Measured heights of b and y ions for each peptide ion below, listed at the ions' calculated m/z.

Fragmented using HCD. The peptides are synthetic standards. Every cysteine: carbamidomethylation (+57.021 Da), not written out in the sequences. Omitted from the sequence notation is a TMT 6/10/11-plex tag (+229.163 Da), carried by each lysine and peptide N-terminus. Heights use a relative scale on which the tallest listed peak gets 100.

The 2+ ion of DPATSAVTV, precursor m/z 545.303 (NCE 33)
118.086	6	y1
219.134	61	y2
345.197	12	b1
513.287	15	b3
614.335	11	b4
701.367	28	b5
772.404	100	b6
871.472	47	b7

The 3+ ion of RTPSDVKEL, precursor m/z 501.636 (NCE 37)
132.102	6	y1
193.639	6	b1 2+
244.163	8	b2 2+
261.145	1	y2
336.206	4	b4 2+
386.271	8	b1
393.719	100	b5 2+
443.253	5	b6 2+
618.402	27	y3
621.882	5	b7 2+
686.403	2	b8 2+
717.471	28	y4
786.431	12	b5
832.498	6	y5
885.499	4	b6
919.530	2	y6
1016.583	6	y7

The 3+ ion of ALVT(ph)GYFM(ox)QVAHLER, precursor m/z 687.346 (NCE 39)
175.119	44	y1
277.656	19	y4 2+
301.207	24	b1
304.162	19	y2
313.174	10	y5 2+
362.709	4	y6 2+
414.291	51	b2
417.246	32	y3
426.738	2	y7 2+
500.256	7	y8 2+
513.360	32	b3
554.305	46	y4
573.790	5	y9 2+
625.342	100	y5
724.410	49	y6
751.395	6	b5
852.469	42	y7
914.459	12	b6
999.504	6	y8
1061.527	2	b7
1146.572	2	y9

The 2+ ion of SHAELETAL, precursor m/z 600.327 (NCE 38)
132.102	5	y1
203.139	7	y2
304.187	1	y3
317.202	4	b1
327.674	100	b4 2+
384.216	43	b5 2+
448.737	22	b6 2+
454.261	23	b2
499.261	6	b7 2+
525.298	18	b3
654.341	50	b4
767.425	13	b5
896.468	10	b6
997.515	1	b7

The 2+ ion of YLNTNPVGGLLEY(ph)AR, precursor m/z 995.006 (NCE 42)
175.119	49	y1
246.156	11	y2
393.234	100	b1
489.186	23	y3
506.318	42	b2
618.228	8	y4
620.361	45	b3
721.408	24	b4
731.312	14	y5
835.451	54	b5
844.396	4	y6
901.418	11	y7
932.504	5	b6
958.439	23	y8
1031.572	3	b7
1088.594	4	b8
1145.615	7	b9
1154.561	22	y10
1369.651	5	y12

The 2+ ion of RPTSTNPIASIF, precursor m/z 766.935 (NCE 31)
166.086	4	y1
279.170	8	y2
386.271	5	b1
443.751	18	b6 2+
492.277	46	b7 2+
548.819	57	b8 2+
584.338	79	b9 2+
627.854	100	b10 2+
647.376	3	y6
684.396	21	b11 2+
772.451	1	b5
886.494	22	b6
983.547	1	b7
1096.631	8	b8
1167.668	11	b9
1254.700	13	b10

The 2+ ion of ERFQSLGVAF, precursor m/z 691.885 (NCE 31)
166.086	19	y1
237.123	23	y2
359.213	2	b1
439.240	7	b5 2+
495.782	10	b6 2+
515.314	3	b2
524.293	70	b7 2+
573.827	100	b8 2+
609.346	86	b9 2+
662.382	1	b3
790.441	3	b4
877.473	3	b5
990.557	5	b6
1024.557	2	y9
1047.578	20	b7
1146.647	12	b8
1217.684	4	b9

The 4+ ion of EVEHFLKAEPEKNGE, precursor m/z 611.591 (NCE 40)
148.060	4	y1
205.082	3	y2
359.213	16	b1
362.695	100	b4 2+
436.229	22	b5 2+
447.936	34	b7 3+
451.743	6	y6 2+
458.281	20	b2
471.615	13	b8 3+
492.771	6	b6 2+
514.629	9	b9 3+
546.980	1	b10 3+
587.324	98	b3
676.383	14	y4
706.919	5	b8 2+
709.080	1	b12 3+
724.383	25	b4
730.411	12	y9 2+
771.440	7	b9 2+
786.953	11	y10 2+
805.425	4	y5
860.488	5	y11 2+
871.451	3	b5
884.488	3	b11 2+
902.478	26	y6
984.535	2	b6
1031.521	2	y7
1102.558	2	y8

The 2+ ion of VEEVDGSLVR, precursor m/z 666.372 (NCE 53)
175.119	100	y1
274.187	13	y2
329.239	38	b1
387.271	5	y3
458.281	41	b2
474.303	2	y4
531.325	39	y5
587.324	52	b3
646.352	2	y6
686.392	9	b4
745.420	2	y7
801.419	17	b5
858.441	9	b6
945.473	2	b7

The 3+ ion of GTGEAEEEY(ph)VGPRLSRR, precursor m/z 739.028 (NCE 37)
175.119	100	y1
266.172	2	y4 2+
287.192	8	b1
331.220	2	y2
388.239	8	b2
392.749	6	y6 2+
418.252	4	y3
421.259	8	y7 2+
445.261	6	b3
470.794	3	y8 2+
531.336	3	y4
574.303	27	b4
592.308	12	y9 2+
645.341	18	b5
656.830	10	y10 2+
721.351	8	y11 2+
774.383	28	b6
821.391	3	y13 2+
842.875	6	b13 2+
885.912	4	y14 2+
899.417	3	b14 2+
903.426	25	b7
964.947	3	y16 2+
1020.983	16	b16 2+
1032.468	23	b8
1275.498	5	b9
1374.566	3	b10
1431.588	2	b11

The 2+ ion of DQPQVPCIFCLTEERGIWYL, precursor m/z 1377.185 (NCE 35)
295.165	2	y2
345.197	64	b1
473.256	86	b2
570.308	10	b3
698.367	90	b4
797.435	100	b5
807.451	12	y6
894.488	2	b6
936.494	17	y7
978.971	2	y15 2+
1052.014	3	b15 2+
1054.519	7	b7
1065.536	3	y8
1080.524	3	b16 2+
1137.066	7	b17 2+
1141.061	3	y18 2+
1166.584	5	y9
1167.603	8	b8
1230.106	7	b18 2+
1279.668	3	y10
1311.638	5	b19 2+
1314.671	3	b9
1439.699	7	y11
1586.767	8	y12
1587.786	5	b11
1699.851	2	y13
1859.882	3	y14
1956.935	36	y15

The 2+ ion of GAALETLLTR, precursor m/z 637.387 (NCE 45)
175.119	100	y1
276.167	17	y2
287.192	28	b1
358.229	43	b2
389.251	13	y3
429.266	88	b3
502.335	10	y4
542.350	75	b4
603.382	37	y5
671.393	98	b5
732.425	8	y6
772.440	79	b6
845.509	6	y7
885.524	17	b7
916.546	8	y8
987.583	5	y9
998.608	2	b8
1099.656	6	b9

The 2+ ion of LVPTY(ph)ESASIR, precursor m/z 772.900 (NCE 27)
175.119	17	y1
288.203	4	y2
343.254	47	b1
375.235	7	y3
442.323	100	b2
446.272	2	y4
533.304	7	y5
552.242	3	y9 2+
640.423	1	b4
1012.495	4	b6
1103.477	50	y9
1170.565	2	b8
1202.545	14	y10
1370.681	2	b10

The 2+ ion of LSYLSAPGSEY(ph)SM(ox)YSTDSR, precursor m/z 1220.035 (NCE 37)
175.119	14	y1
262.151	100	y2
343.254	33	b1
377.178	8	y3
430.286	39	b2
478.226	6	y4
565.258	9	y5
593.350	46	b3
706.434	44	b4
728.321	10	y6
793.466	52	b5
864.503	41	b6
1105.609	3	b9
1234.652	4	b10